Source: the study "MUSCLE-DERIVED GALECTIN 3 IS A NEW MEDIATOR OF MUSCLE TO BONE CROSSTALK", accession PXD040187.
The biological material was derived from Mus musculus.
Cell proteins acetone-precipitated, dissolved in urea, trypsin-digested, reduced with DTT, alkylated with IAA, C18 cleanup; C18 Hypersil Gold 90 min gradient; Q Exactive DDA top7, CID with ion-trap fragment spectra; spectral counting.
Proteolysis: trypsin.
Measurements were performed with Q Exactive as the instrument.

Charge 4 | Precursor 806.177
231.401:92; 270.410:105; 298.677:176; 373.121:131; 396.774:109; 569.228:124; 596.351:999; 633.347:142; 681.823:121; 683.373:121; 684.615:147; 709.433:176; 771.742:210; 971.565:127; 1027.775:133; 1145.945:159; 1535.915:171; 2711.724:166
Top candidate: ANVKGYLGPEQLPDC(+57.02)LKGC(+57.02)DVVVIPAGVPR, low, 60%
Identified fragments:
y6: 596.351
y6 2+: 298.677
y7: 709.433
b6: 633.347